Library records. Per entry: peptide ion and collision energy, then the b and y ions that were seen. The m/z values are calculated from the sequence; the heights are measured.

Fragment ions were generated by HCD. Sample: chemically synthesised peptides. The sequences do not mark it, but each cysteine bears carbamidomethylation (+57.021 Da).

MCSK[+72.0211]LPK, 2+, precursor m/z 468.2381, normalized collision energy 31
147.113 (18) "y1"; 244.166 (100) "y2"; 346.659 (1) "b5^2+"; 357.250 (16) "y3"; 557.366 (15) "y4"; 644.398 (98) "y5";
804.428 (1) "y6"

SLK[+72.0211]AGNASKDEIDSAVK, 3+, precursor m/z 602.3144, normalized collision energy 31
147.113 (80) "y1"; 201.123 (46) "b2"; 246.181 (28) "y2"; 265.153 (1) "b5^2+"; 317.218 (7) "y3"; 401.209 (1) "b8^2+";
401.239 (38) "b3"; 404.250 (33) "y4"; 472.277 (1) "b4"; 502.767 (4) "y9^2+"; 519.277 (4) "y5"; 581.801 (24) "y11^2+";
632.361 (11) "y6"; 638.823 (8) "y12^2+"; 643.341 (1) "b6"; 643.833 (7) "b12^2+"; 667.333 (39) "y13^2+"; 702.852 (100) "y14^2+";
761.404 (5) "y7"; 802.910 (73) "y15^2+"; 876.431 (24) "y8"; 1004.526 (7) "y9"; 1091.558 (16) "y10"; 1162.595 (8) "y11";
1173.575 (1) "b11"; 1276.638 (1) "y12"; 1333.659 (6) "y13"; 1404.697 (1) "y14"

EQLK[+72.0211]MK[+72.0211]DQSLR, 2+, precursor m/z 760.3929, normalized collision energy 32
175.119 (71) "y1"; 258.108 (51) "b2"; 288.203 (14) "y2"; 371.193 (6) "b3"; 375.235 (16) "y3"; 475.242 (4) "y7^2+";
503.294 (46) "y4"; 571.309 (4) "b4"; 575.300 (20) "y8^2+"; 618.321 (43) "y5"; 631.842 (6) "y9^2+"; 818.437 (64) "y6";
949.477 (100) "y7"; 1017.492 (4) "b7"; 1145.551 (1) "b8"; 1149.593 (44) "y8"; 1262.677 (22) "y9"; 1345.667 (4) "b10"

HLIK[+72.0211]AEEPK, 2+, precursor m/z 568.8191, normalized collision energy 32
147.113 (22) "y1"; 244.166 (100) "y2"; 251.150 (95) "b2"; 282.679 (1) "b4^2+"; 287.148 (2) "y5^2+"; 364.234 (4) "b3";
373.208 (3) "y3"; 382.719 (1) "b6^2+"; 387.206 (1) "y6^2+"; 564.350 (4) "b4"; 573.288 (1) "y5"; 635.388 (4) "b5";
764.430 (2) "b6"; 773.404 (6) "y6"; 886.488 (13) "y7"; 893.473 (8) "b7"; 990.525 (1) "b8"; 999.572 (5) "y8"

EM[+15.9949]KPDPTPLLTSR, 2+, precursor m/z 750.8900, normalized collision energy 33
175.119 (11) "y1"; 262.151 (2) "y2"; 277.085 (9) "b2"; 363.199 (5) "y3"; 405.180 (1) "b3"; 442.764 (2) "y8^2+";
476.283 (2) "y4"; 548.803 (4) "y10^2+"; 612.851 (16) "y11^2+"; 617.260 (4) "b5"; 686.369 (7) "y12^2+"; 686.420 (13) "y6";
787.467 (2) "y7"; 884.520 (100) "y8"; 999.547 (7) "y9"; 1096.600 (74) "y10"; 1224.695 (5) "y11"

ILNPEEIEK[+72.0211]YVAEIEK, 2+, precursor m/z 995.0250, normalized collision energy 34
147.113 (18) "y1"; 227.175 (100) "b2"; 276.155 (37) "y2"; 341.218 (39) "b3"; 389.239 (34) "y3"; 438.271 (2) "b4";
518.282 (37) "y4"; 526.287 (2) "y8^2+"; 567.314 (3) "b5"; 589.319 (80) "y5"; 651.335 (2) "b10^2+"; 688.388 (52) "y6";
696.356 (11) "b6"; 809.440 (4) "b7"; 824.919 (35) "y13^2+"; 851.451 (78) "y7"; 881.941 (2) "y14^2+"; 938.483 (3) "b8";
1051.567 (59) "y8"; 1138.599 (4) "b9"; 1180.610 (88) "y9"; 1293.694 (57) "y10"; 1301.662 (2) "b10"; 1422.736 (48) "y11";
1551.779 (17) "y12"; 1648.832 (67) "y13"; 1762.875 (10) "y14"; 1875.959 (2) "y15"

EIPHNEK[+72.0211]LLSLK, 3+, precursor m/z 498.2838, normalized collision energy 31
147.113 (100) "y1"; 239.126 (1) "b4^2+"; 243.134 (18) "b2"; 260.197 (12) "y2"; 287.202 (1) "y5^2+"; 347.229 (28) "y3";
387.260 (6) "y6^2+"; 460.313 (31) "y4"; 573.397 (15) "y5"; 577.332 (19) "y9^2+"; 617.327 (2) "b10^2+"; 625.859 (50) "y10^2+";
682.401 (25) "y11^2+"; 773.513 (2) "y6"; 902.556 (2) "y7"; 920.447 (1) "b7"; 1016.599 (6) "y8"; 1153.658 (1) "y9"

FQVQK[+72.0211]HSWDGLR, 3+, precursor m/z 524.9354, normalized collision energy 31
175.119 (51) "y1"; 276.134 (82) "b2"; 288.203 (13) "y2"; 345.224 (61) "y3"; 375.203 (4) "b3"; 420.722 (1) "b6^2+";
435.714 (19) "y7^2+"; 460.251 (18) "y4"; 464.238 (4) "b7^2+"; 535.773 (27) "y8^2+"; 557.277 (1) "b8^2+"; 599.802 (27) "y9^2+";
646.331 (22) "y5"; 649.336 (100) "y10^2+"; 699.844 (1) "b11^2+"; 703.377 (2) "b5"; 713.365 (20) "y11^2+"; 733.363 (66) "y6";
870.422 (52) "y7"; 1070.538 (19) "y8"; 1198.596 (5) "y9"

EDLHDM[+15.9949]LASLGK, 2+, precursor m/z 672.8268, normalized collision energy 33
147.113 (47) "y1"; 204.134 (100) "y2"; 245.077 (22) "b2"; 317.218 (30) "y3"; 358.161 (2) "b3"; 404.250 (41) "y4";
435.687 (2) "b7^2+"; 475.287 (18) "y5"; 494.250 (58) "y9^2+"; 495.220 (16) "b4"; 514.721 (1) "b9^2+"; 550.792 (35) "y10^2+";
588.372 (10) "y6"; 608.306 (9) "y11^2+"; 610.247 (19) "b5"; 735.407 (11) "y7"; 757.282 (14) "b6"; 850.434 (38) "y8";
870.366 (14) "b7"; 941.403 (19) "b8"; 987.493 (16) "y9"; 1028.435 (17) "b9"; 1100.577 (2) "y10"; 1141.519 (2) "b10";
1198.541 (5) "b11"